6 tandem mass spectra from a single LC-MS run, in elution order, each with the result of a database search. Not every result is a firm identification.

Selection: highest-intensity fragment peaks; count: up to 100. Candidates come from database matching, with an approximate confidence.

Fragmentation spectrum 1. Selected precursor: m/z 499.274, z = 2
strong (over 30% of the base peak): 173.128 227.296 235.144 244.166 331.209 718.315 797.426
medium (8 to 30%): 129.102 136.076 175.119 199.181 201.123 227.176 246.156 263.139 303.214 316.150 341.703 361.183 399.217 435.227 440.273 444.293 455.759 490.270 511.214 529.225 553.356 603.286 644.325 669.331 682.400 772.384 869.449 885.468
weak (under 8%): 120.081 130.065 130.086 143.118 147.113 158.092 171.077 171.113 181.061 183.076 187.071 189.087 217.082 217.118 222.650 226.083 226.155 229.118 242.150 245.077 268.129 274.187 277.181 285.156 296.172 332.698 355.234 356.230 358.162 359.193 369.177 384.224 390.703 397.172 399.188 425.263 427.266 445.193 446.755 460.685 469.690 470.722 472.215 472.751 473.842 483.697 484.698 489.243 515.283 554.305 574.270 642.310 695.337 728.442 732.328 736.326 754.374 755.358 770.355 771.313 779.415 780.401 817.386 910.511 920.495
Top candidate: SLDELHRK
Confidence: 99%
Other candidates: none in contention
Formula: C42H72N14O14 | Explained intensity: 40% | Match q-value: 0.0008 | Measured neutral mass: 996.533 Da
Matched peaks: a2 at 173.128 | y6 at 797.426 | b2 at 201.123 | y3 at 440.273 | y4 at 553.356 | y6^2+ at 399.217 | y5 at 682.400 | p-H2O^2+ at 490.270 | b3 at 316.150 | y7^2+ at 455.759 | y1-H2O at 129.102 | y5^2+ at 341.703 | y2 at 303.214 | b4 at 445.193 | y1 at 147.113 | y6-H2O at 779.415 | y5-H2O^2+ at 332.698 | y1-NH3 at 130.086 | y6-NH3 at 780.401 | int. LDE at 358.162 | y7-H2O^2+ at 446.755 | b6 at 695.337 | y4^2+ at 277.181 | y6-NH3^2+ at 390.703 | y7 at 910.511

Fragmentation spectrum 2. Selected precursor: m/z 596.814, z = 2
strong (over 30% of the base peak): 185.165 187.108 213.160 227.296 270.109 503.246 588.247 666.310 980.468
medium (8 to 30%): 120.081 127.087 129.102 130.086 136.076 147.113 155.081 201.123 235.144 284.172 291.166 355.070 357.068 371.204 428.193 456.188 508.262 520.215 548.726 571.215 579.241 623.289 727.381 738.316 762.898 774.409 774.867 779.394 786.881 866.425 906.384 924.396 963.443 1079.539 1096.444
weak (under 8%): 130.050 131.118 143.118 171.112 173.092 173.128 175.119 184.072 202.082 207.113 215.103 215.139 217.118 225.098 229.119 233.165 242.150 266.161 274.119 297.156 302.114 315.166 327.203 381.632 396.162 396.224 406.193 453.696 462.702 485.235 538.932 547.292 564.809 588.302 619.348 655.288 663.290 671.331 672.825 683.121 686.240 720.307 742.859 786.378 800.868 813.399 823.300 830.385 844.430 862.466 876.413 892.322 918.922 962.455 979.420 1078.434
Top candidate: LVNSLYPDGSK
Confidence: 99%
Other candidates: none in contention
Formula: C53H85N13O18 | Explained intensity: 47% | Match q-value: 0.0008 | Measured neutral mass: 1191.613 Da
Matched peaks: y9 at 980.468 | a2 at 185.165 | y5 at 503.246 | b2 at 213.160 | y6 at 666.310 | int. PDG at 270.109 | y8 at 866.425 | immonium Y at 136.076 | y1 at 147.113 | y1-H2O at 129.102 | y7 at 779.394 | y1-NH3 at 130.086 | y3 at 291.166 | int. SL at 201.123 | y9-NH3 at 963.443 | y10 at 1079.539 | int. NSL at 315.166 | b3 at 327.203 | y5-H2O at 485.235 | int. NS at 202.082 | b4-H2O at 396.224 | int. SL-CO at 173.128 | y4 at 406.193 | p-NH3^2+ at 588.302 | y2-NH3 at 217.118 | y9-H2O at 962.455 | int. NS-H2O at 184.072 | int. NSL-H2O at 297.156

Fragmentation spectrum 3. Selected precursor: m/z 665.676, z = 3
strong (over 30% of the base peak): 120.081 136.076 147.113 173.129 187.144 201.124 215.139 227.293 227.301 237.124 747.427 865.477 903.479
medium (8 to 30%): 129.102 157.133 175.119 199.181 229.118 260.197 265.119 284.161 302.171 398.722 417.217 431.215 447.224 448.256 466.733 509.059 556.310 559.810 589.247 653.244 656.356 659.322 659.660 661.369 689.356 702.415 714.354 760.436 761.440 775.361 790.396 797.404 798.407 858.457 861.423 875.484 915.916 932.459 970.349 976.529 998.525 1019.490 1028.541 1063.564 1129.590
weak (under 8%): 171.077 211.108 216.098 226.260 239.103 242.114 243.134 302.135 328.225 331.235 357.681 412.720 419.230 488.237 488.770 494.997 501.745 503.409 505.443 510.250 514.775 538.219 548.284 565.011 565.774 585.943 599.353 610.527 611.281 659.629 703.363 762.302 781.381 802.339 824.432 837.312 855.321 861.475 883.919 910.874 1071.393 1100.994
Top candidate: QRN[+0.9840]SLGGFASTQDTTVALK
Confidence: 55%
Other candidates: Q[+0.9840]RNSLGGFASTQDTTVALK (45%)
The peaks do not settle the modification site.
Measured neutral mass: 1994.006 Da
Matched peaks for the leading candidate: immonium F at 120.081 | y1 at 147.113 | y7 at 747.427 | b8 at 861.423 | b7 at 714.354 | y10 at 1063.564 | b9 at 932.459 | y1-H2O at 129.102 | b9^2+ at 466.733 | y8-NH3 at 858.457 | y2 at 260.197 | b8^2+ at 431.215 | y8 at 875.484 | int. TTV at 302.171 | int. TTV-H2O at 284.161 | b10 at 1019.490 | y9 at 976.529 | y14-H2O^2+ at 689.356 | b10^2+ at 510.250 | y3 at 331.235 | y9^2+ at 488.770 | b7^2+ at 357.681

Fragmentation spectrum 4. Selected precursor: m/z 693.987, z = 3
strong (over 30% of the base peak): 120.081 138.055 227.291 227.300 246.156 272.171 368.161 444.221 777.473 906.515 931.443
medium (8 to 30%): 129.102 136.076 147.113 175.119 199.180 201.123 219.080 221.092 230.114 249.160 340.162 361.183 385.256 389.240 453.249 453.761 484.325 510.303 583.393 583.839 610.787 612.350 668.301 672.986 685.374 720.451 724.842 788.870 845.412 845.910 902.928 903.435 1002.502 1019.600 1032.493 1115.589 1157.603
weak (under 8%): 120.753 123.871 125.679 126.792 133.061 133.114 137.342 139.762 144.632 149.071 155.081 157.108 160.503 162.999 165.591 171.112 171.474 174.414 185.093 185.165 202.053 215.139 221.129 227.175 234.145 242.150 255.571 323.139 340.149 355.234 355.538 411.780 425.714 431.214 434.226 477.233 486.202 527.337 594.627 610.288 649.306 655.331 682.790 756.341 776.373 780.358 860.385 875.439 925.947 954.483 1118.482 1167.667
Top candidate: AM[+15.9949]GN[+0.9840]LQIDFADPSRADDAR
Confidence: 95%
Other candidates: none in contention
Formula: C85H134N26O33S | Explained intensity: 25% | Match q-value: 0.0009 | Measured neutral mass: 2078.939 Da
Matched peaks: immonium F at 120.081 | y8^2+ at 444.221 | y17^2+ at 931.443 | y2 at 246.156 | y12^2+ at 668.301 | y16^2+ isotope at 903.435 | y11^2+ at 610.787 | y13^2+ at 724.842 | y1 at 175.119 | y14^2+ at 788.870 | y15^2+ isotope at 845.910 | b2 at 219.080 | y16^2+ at 902.928 | y15^2+ at 845.412 | y3 at 361.183 | y14-NH3^2+ at 780.358 | b2-CH4SO at 155.081 | int. LQI at 355.234 | b5-H2O at 486.202 | b8 at 860.385 | y1-H2O at 157.108

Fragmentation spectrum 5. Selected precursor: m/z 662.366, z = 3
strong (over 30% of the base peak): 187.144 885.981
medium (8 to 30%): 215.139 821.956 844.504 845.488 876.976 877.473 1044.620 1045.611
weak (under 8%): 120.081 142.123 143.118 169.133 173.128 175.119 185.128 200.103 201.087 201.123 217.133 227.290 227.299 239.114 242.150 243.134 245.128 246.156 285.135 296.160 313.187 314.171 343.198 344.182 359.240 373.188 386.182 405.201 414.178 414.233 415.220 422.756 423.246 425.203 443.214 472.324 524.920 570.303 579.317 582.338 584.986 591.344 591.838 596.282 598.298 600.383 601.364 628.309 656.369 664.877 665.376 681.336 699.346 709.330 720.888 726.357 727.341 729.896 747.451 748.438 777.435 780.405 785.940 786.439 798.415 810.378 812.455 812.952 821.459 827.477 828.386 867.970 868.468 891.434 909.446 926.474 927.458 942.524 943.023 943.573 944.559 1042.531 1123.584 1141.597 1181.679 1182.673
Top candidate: TLQ[+0.9840]ALEFHTVPFQLLAR
Confidence: 90%
Other candidates: none in contention
Formula: C93H145N23O25 | Explained intensity: 72% | Measured neutral mass: 1984.076 Da
Matched peaks: a2 at 187.144 | y15^2+ at 885.981 | b2 at 215.139 | y7 at 844.504 | y15-NH3^2+ at 877.473 | y15-H2O^2+ at 876.976 | y9 at 1044.620 | y14^2+ at 821.459 | y13^2+ isotope at 786.439 | y10 isotope at 1182.673 | y8 at 943.573 | y10 at 1181.679 | y7^2+ at 422.756 | y4 at 472.324 | y13^2+ at 785.940 | y1 at 175.119 | y11^2+ isotope at 665.376 | y5 at 600.383 | y10^2+ at 591.344 | int. LQ[+0.9840] at 243.134 | b3 at 344.182 | int. FH at 285.135 | y3 at 359.240 | int. LQ[+0.9840]A at 314.171 | y6 at 747.451 | y11^2+ at 664.877 | y14-NH3^2+ at 812.952 | y10-H2O^2+ at 582.338 | y16^2+ isotope at 943.023 | p-H2O^3+ at 656.369 | immonium F at 120.081 | int. PF-CO at 217.133 | b4 at 415.220 | int. TV-CO at 173.128 | y12-NH3^2+ at 720.888 | y16^2+ at 942.524 | y2 at 246.156 | int. QL at 242.150 | y14-H2O^2+ at 812.455 | int. HT at 239.114 | int. PF at 245.128 | int. AL at 185.128 | int. Q[+0.9840]A at 201.087 | int. Q[+0.9840]ALE at 443.214 | int. TV at 201.123 | int. FHT at 386.182 | int. PFQ at 373.188 | int. EFH at 414.178 | b10 at 1141.597 | y7-NH3 at 827.477 | b10-H2O at 1123.584

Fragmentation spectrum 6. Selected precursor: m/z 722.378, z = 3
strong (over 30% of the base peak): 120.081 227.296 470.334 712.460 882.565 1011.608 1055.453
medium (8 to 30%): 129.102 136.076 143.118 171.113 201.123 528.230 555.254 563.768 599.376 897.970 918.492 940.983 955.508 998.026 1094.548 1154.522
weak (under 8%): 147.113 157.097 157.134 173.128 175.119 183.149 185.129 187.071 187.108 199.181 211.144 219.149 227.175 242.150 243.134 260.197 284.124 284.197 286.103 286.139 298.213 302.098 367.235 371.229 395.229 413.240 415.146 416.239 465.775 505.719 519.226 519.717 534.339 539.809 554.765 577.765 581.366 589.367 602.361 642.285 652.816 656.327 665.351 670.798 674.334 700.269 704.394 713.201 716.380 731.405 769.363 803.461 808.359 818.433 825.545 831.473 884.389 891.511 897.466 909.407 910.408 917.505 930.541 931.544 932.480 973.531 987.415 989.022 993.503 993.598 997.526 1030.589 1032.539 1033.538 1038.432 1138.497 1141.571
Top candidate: ALGNHEFDNGVEGLIEPLLK
Confidence: 99%
Other candidates: none in contention
Formula: C97H153N25O31 | Explained intensity: 41% | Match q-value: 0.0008 | Measured neutral mass: 2164.112 Da
Matched peaks: b10 at 1055.453 | y9 at 1011.608 | y8 at 882.565 | y4 at 470.334 | y6 at 712.460 | immonium F at 120.081 | y5 at 599.376 | b10^2+ at 528.230 | b11 at 1154.522 | y1-H2O at 129.102 | int. GLI at 284.197 | y7 at 825.545 | b13^2+ at 670.798 | y5-H2O at 581.366 | a2 at 157.134 | b11^2+ at 577.765 | b12^2+ at 642.285 | y1 at 147.113 | b7 at 769.363 | y2 at 260.197 | b8 at 884.389 | y9-H2O at 993.598 | b10-NH3^2+ at 519.717 | int. GVE at 286.139 | b10-H2O^2+ at 519.226 | b3 at 242.150 | b10-NH3 at 1038.432 | int. EGLI at 413.240 | b2 at 185.129 | p-H2O^3+ at 716.380

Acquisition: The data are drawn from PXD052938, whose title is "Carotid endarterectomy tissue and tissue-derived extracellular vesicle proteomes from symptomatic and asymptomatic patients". Sample source (organism): Homo sapiens. Cleavage enzyme: trypsin. Fragment spectra were generated by HCD and measured on Orbitrap Exploris 480.